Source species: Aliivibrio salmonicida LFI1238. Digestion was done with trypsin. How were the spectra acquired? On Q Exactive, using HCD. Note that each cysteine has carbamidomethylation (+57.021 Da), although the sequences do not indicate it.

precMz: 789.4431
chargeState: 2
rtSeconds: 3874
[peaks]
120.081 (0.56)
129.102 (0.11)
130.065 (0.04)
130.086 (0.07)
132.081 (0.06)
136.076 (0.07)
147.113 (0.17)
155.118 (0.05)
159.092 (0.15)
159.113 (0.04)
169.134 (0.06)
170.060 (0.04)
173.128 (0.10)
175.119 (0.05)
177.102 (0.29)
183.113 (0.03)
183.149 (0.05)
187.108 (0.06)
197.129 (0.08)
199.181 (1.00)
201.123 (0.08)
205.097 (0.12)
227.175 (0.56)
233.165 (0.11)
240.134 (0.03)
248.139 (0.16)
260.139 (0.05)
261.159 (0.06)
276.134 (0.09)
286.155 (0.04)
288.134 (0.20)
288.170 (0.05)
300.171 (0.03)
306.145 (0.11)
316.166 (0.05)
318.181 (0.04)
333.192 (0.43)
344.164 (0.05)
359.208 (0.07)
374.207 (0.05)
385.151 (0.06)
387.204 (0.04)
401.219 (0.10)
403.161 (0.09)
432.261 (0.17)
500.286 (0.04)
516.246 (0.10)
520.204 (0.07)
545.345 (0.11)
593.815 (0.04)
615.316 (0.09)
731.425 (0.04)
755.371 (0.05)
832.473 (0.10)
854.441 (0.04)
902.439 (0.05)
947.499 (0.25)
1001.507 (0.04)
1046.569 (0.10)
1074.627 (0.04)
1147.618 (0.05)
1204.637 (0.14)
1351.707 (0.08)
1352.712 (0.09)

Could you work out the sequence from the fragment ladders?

Precursor neutral mass is 1576.872 Da (m/z 789.4431, charge state 2+).

From a start of water plus a proton (19.018), the y ions read from the C-terminal end:
y1 147.113: +128.095 = K
y2 333.192: +186.079 = W
y3 432.261: +99.069 = V
y4 545.345: +113.084 = L/I
y5 731.425: +186.080 = W
y6 832.473: +101.048 = T
y7 947.499: +115.026 = D
y8 1046.569: +99.070 = V
y9 1147.618: +101.049 = T
y10 1204.637: +57.019 = G
y11 1351.707: +147.070 = F
Spacing between the final y ion and MH+: 226.17 = a gap consistent with L/I + L/I

Together the steps give <226.17>FGTVDTWLVWK, with each open stretch written as its mass. Read L as L or I.

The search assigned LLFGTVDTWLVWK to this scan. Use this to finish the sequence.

226.17 = LL (calculated 226.168)
Its calculated mass is 1576.865 Da, and the precursor gives 1576.872.

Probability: 0.99
Peak labels:
199.181: a2+
227.175: b2+
120.081: immonium F
333.192: y2+
177.102: int FG-CO
947.499: y7+
288.134: int TW
432.261: y3+
147.113: y1+
159.092: immonium W
1204.637: y10+
205.097: int FG
233.165: int LF-CO
306.145: int FGT
129.102: y1-H2O+
545.345: y4+
832.473: y6+
1046.569: y8+
401.219: int TWL
173.128: int TV-CO
516.246: int DTWL
1352.712: y11+ isotope
403.161: int DTW
1351.707: y11+
201.123: int TV
130.086: y1-NH3+
261.159: int LF
385.151: int DTW-H2O
316.166: y2-NH3+
1147.618: y9+
260.139: int TW-CO
286.155: int VW
731.425: y5+
593.815: y10-H2O++
318.181: int LFG
500.286: int TWLV
183.113: int TV-H2O
300.171: int WL